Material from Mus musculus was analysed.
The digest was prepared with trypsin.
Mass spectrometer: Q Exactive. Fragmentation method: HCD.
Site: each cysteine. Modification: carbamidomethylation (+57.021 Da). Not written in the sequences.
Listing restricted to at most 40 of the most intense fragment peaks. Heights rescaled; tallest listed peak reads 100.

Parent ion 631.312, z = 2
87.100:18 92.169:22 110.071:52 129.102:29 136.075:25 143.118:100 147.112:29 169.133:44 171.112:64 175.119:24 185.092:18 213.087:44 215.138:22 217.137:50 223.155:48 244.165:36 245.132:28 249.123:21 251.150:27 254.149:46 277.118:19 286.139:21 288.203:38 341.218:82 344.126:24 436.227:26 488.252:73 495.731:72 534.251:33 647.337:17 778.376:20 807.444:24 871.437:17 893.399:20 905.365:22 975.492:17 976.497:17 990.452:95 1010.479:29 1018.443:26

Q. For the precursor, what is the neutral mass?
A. Neutral mass = 2 × (m/z − 1.00728) = 1260.609 Da.

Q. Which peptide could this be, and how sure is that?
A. GTIPDMIADSNK - 98%

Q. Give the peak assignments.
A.
- y1, 147.112
- y5, 534.251
- y6, 647.337
- y7, 778.376
- y8, 893.399
- y9, 990.452
- y9^2, 495.731
- y1-18, 129.102
- b3-18, 254.149
- a3, 244.165
- int. PDM, 344.126

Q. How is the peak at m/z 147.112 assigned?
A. Identity of m/z 147.112: y1 - the last residue (K), charge 1+.

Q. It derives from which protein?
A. NEDD8-activating enzyme E1 regulatory subunit (Nae1, Q8VBW6), residues 327 to 338.

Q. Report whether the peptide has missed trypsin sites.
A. None were missed.

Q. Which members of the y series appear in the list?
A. y1, y5, y6, y7, y8 and y9.